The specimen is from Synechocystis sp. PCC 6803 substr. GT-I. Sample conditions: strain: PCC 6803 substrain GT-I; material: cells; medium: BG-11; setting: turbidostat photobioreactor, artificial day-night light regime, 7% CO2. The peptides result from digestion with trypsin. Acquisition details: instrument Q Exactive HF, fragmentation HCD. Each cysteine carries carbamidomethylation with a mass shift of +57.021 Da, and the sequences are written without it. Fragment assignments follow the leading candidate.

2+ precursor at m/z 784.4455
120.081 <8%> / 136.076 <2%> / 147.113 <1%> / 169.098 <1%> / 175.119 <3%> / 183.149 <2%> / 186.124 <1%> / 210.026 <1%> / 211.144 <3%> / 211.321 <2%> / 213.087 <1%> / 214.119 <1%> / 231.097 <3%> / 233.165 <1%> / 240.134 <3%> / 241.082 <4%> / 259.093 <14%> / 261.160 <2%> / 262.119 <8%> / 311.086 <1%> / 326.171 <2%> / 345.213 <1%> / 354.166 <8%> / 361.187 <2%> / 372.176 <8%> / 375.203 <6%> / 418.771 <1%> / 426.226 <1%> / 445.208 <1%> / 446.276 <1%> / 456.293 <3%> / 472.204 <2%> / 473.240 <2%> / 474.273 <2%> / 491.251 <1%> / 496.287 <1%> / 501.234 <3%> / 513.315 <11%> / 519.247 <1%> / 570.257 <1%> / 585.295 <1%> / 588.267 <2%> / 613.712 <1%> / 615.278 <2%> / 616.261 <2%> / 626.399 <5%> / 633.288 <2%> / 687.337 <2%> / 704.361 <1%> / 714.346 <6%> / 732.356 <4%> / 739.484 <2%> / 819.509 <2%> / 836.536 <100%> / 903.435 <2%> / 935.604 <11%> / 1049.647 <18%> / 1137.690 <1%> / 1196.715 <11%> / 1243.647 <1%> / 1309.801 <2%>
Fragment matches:
* 836.536 = y8
* 1049.647 = y10
* 259.093 = b2
* 935.604 = y9
* 513.315 = y5
* 1196.715 = y11
* 120.081 = Imm-F
* 372.176 = b3
* 262.119 = FN internal
* 354.166 = b3-H2O
* 375.203 = LFN internal
* 714.346 = b6-H2O
* 626.399 = y6
* 732.356 = b6
* 241.082 = b2-H2O
* 211.144 = PL internal
* 456.293 = y4
* 175.119 = y1
* 231.097 = a2
* 501.234 = b4-H2O
* 1309.801 = y12
* 616.261 = b5-NH3
* 183.149 = PL-CO internal
* 261.160 = LF internal
* 361.187 = FNV internal
* 474.273 = LFNV internal
* 739.484 = y7
* 819.509 = y8-NH3
* 633.288 = b5
* 615.278 = b5-H2O
* 186.124 = NV-CO internal
* 214.119 = NV internal
* 519.247 = b4
* 418.771 = y8^2+
* 491.251 = a4
* 704.361 = a6
* 233.165 = LF-CO internal
* 496.287 = y5-NH3
* 169.098 = PA internal
Peptide candidates:
- EELFNVPLLGPAIR, 99%
Mods: none
Formula: C73H118N18O20
Monoisotopic mass: 1566.8770 Da
Mass error: -0.3 ppm
Intensity explained: 88%
Cleavages seen: 10 of 13
Protein: 1-acyl-sn-glycerol-3-phosphate acyltransferase (sll1848, P74498)
Residues: 87-100
Protein's organism: Synechocystis sp.
Neutral mass: 1566.876 Da